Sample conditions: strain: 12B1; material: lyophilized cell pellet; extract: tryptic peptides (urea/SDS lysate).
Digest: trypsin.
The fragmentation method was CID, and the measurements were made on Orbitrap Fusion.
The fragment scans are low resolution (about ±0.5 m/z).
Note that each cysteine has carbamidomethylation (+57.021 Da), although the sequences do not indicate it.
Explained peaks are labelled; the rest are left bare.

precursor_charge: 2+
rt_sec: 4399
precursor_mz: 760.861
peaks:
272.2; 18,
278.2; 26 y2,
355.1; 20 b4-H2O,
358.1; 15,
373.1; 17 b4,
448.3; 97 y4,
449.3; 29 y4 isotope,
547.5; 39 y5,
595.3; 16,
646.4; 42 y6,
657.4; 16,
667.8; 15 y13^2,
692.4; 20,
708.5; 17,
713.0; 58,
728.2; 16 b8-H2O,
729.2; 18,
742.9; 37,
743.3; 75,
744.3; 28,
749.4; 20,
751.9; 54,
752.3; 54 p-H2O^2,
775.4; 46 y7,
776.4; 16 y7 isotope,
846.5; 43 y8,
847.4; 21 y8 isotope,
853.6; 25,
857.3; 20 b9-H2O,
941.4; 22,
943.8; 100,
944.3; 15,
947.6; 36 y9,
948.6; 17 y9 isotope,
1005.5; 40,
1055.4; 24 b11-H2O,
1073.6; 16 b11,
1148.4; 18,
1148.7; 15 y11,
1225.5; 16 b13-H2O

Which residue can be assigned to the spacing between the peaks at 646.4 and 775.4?
The residue mass of glutamate (E) is 129.0, which matches the gap of 129.0.

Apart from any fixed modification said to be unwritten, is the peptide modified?
No.

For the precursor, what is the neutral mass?
In daltons, 1519.707, from (m/z − 1.00728) × 2.

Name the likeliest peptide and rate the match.
EGGESNTAEVVGLMK
Confidence: 0.99
Other possibilities: -

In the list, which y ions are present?
y2, y4, y5, y6, y7, y8, y9, y11 and y13.

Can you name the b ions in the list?
b4 and b11.

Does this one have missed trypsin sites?
None.

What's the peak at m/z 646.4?
mz=646.4; ion=y6; description=the last 6 residues (VVGLMK), charge 1+